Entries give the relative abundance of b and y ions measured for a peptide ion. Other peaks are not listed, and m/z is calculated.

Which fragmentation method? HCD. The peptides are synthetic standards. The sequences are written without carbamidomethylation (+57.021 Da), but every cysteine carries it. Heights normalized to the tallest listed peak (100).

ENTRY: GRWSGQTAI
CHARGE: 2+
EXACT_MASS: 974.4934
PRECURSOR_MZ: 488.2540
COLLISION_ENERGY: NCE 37
132.102,100% [y1] | 203.139,39% [y2] |
214.130,25% [b2] | 272.635,9% [b5^2+] |
336.664,7% [b6^2+] | 387.188,6% [b7^2+] |
400.209,19% [b3] | 487.241,27% [b4] |
544.263,64% [b5] | 672.321,100% [b6] |
773.369,57% [b7] | 844.406,27% [b8]

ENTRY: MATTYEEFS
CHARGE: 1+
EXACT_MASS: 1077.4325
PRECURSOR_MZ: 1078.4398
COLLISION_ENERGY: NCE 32
106.050,9% [y1] | 203.085,100% [b2] |
253.118,45% [y2] | 304.133,71% [b3] |
382.161,9% [y3] | 405.180,29% [b4] |
511.203,6% [y4] | 568.244,20% [b5] |
697.286,20% [b6] | 826.329,12% [b7]

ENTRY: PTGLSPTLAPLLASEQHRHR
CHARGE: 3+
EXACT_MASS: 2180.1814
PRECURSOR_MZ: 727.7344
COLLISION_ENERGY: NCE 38
175.119,69% [y1] | 199.108,59% [b2] |
256.129,76% [b3] | 367.202,3% [y5^2+] |
369.213,14% [b4] | 456.245,10% [b5] |
468.279,3% [y3] | 510.758,3% [y8^2+] |
567.300,4% [y9^2+] | 605.338,5% [y4] |
672.368,52% [y11^2+] | 707.887,27% [y12^2+] |
733.396,12% [y5] | 764.429,18% [y13^2+] |
814.953,17% [y14^2+] | 863.479,100% [y15^2+] |
906.995,52% [y16^2+] | 949.471,4% [y7] |
963.537,7% [y17^2+] | 992.048,22% [y18^2+] |
1020.508,9% [y8] | 1042.572,16% [y19^2+] |
1133.592,5% [y9] | 1343.729,26% [y11] |
1414.766,7% [y12]

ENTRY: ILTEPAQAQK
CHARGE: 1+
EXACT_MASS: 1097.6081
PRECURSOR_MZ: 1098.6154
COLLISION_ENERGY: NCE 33
147.113,2% [y1] | 227.175,7% [b2] |
275.171,5% [y2] | 328.223,5% [b3] |
346.208,14% [y3] | 474.267,13% [y4] |
545.304,3% [y5] | 554.318,1% [b5] |
642.357,100% [y6] | 771.400,9% [y7] |
824.451,6% [b8] | 872.447,13% [y8] |
952.510,2% [b9] | 985.531,5% [y9]